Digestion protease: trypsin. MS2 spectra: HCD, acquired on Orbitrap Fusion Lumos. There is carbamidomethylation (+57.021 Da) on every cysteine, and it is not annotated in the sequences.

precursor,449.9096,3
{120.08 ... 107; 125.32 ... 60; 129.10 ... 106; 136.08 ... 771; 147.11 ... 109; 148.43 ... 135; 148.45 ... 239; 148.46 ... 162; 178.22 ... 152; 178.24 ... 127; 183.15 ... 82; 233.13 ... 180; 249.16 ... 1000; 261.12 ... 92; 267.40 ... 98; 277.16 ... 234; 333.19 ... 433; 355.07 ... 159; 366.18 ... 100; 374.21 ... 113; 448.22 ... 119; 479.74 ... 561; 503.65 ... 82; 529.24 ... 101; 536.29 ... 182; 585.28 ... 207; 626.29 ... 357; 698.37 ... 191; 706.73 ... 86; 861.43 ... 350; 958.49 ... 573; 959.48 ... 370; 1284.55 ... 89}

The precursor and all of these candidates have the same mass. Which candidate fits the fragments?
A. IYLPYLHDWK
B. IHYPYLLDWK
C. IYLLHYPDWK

The answer is A, IYLPYLHDWK. Counting the matched b and y ions gives 10 for A, 3 for B and 7 for C.

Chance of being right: 0.99
Fragment ions:
a2: 249.16
imm(Y): 136.08
y7: 958.49
y7++: 479.74
y2: 333.19
internal PYLHD: 626.29
y6: 861.43
b2: 277.16
y4: 585.28
y5: 698.37
y8++: 536.29
internal PY-CO: 233.13
y3: 448.22
internal YLP: 374.21
y1: 147.11
y1-H2O: 129.10
internal YLHD: 529.24
internal LHD: 366.18
internal PY: 261.12